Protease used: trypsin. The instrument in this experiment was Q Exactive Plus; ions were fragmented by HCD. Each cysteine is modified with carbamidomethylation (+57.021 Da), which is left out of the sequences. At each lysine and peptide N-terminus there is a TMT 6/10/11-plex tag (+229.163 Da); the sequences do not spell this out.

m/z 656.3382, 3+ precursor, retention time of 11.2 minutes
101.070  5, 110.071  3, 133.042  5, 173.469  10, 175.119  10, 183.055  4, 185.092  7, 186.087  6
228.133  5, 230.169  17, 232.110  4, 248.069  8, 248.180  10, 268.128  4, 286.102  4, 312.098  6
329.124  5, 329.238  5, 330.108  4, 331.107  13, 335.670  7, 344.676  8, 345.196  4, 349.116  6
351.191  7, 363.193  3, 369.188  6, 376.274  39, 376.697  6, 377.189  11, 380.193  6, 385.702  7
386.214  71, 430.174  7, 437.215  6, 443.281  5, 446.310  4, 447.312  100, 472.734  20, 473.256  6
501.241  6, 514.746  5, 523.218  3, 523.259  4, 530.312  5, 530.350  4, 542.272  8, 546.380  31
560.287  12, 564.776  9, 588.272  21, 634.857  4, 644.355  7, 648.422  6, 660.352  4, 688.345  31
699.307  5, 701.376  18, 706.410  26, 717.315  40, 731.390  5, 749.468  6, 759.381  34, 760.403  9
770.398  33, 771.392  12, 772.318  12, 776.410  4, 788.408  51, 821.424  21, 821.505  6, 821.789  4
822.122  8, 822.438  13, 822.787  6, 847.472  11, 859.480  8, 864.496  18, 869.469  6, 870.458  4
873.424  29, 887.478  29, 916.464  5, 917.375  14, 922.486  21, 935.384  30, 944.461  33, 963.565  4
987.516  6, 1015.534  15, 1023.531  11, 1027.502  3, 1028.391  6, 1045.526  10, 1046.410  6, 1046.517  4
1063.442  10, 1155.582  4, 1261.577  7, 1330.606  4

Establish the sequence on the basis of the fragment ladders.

At charge 3+, a precursor m/z of 656.3382 gives a neutral mass of 1965.993 Da.

Reading the y ions from the C-terminus, with water plus a proton (19.018) as the start:
y1 376.274: +357.256 = K(+229.16)
y2 447.312: +71.038 = A
y3 546.380: +99.068 = V
y4 706.410: +160.030 = C(+57.02)
y6 922.486: +216.076 = perhaps D + T, or E + S (order unknown)
y7 1023.531: +101.045 = T
From the last y ion up to MH+: 943.47 = a gap of unknown composition

The b ions, taken from the N-terminus, build up from a proton (1.007):
b2 473.256: +472.249 = perhaps D + Q, or E + N, or G + W, after taking off the terminal +229.16 (order unknown)
b3 560.287: +87.031 = S
b4 688.345: +128.058 = Q
b5 759.381: +71.036 = A
b6 873.424: +114.043 = N
b7 944.461: +71.037 = A
b 1261.577: +317.116 = perhaps M + W (order unknown)

Sequence with mass gaps: [gap 472.249]SQANAT[gap 216.076]CVAK.

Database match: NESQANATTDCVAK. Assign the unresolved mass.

The gap of 472.249 is [+229.1629]-NE, calculated 472.248.
The gap of 216.076 is TD, calculated 216.075.
Peptide mass: 1965.983 Da (calculated).

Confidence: 90%
Fragment ions:
| m/z | ion |
|---|---|
| 101.07 | imm. Q |
| 133.04 | imm. C(cam) |
| 230.17 | cleaved tag |
| 345.20 | y4-NH3 2+ |
| 376.27 | y1 |
| 447.31 | y2 |
| 473.26 | b2 |
| 542.27 | b3-H2O |
| 546.38 | y3 |
| 560.29 | b3 |
| 660.35 | a4 |
| 688.35 | b4 |
| 706.41 | y4 |
| 731.39 | a5 |
| 759.38 | b5 |
| 873.42 | b6 |
| 916.46 | a7 |
| 922.49 | y6 |
| 944.46 | b7 |
| 1023.53 | y7 |
| 1027.50 | b8-H2O |
| 1261.58 | b10 |